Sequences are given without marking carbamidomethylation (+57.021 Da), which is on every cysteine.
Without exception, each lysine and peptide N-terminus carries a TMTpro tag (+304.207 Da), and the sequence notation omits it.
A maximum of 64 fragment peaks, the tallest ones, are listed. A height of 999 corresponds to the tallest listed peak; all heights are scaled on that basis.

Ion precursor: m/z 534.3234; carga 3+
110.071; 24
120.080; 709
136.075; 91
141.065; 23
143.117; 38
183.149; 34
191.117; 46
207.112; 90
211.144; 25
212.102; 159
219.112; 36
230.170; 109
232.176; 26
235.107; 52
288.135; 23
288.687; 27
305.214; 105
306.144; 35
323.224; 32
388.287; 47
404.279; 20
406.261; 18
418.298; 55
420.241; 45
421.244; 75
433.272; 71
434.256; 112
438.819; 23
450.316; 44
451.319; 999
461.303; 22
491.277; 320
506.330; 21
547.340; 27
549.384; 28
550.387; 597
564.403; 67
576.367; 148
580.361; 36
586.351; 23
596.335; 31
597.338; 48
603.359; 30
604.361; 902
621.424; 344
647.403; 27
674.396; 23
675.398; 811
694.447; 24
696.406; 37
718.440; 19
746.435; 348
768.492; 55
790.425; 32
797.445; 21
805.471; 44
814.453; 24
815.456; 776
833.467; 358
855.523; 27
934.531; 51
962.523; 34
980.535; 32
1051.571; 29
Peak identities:
* 451.319 = y1 +K
* 550.387 = y2 +V
* 621.424 = y3 +A
* 768.492 = y4 +F
* 855.523 = y5 +S
* 434.256 = b1 +E
* 491.277 = b2 +G
* 604.361 = b3 +I
* 675.398 = b4 +A
* 746.435 = b5 +A
* 833.467 = b6 +S
* 980.535 = b7 +F
* 1051.571 = b8 +A
* 586.351 = b3-H2O
* 815.456 = b6-H2O
* 962.523 = b7-H2O
* 406.261 = a1
* 576.367 = a3
* 647.403 = a4
* 718.440 = a5
* 805.471 = a6
* 191.117 = int(FA-CO)
* 207.112 = int(SF-CO)
* 219.112 = int(FA)
* 235.107 = int(SF)
* 288.135 = int(ASF-H2O)
* 306.144 = int(ASF)
* 120.080 = imm(F)
* 305.214 = intact tag
Candidates, best first:
1. EGIAASFAVK, very high, 99%
Chemical formula: C61[13C]14H123N13[15N]4O20
Monoisotopic mass: 1599.9481 Da
Cleavages seen: 9 of 9
From protein: eIF5-mimic protein 1 (Bzw2, Q91VK1)
Organism: Mus musculus

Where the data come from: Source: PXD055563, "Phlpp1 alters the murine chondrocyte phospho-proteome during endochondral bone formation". The sample was obtained from Mus musculus. Sample conditions: material: chondrocytes; extract: total protein (unenriched); fraction: 11. Proteins were cut into peptides with trypsin. Acquisition instrument: Orbitrap Fusion Lumos.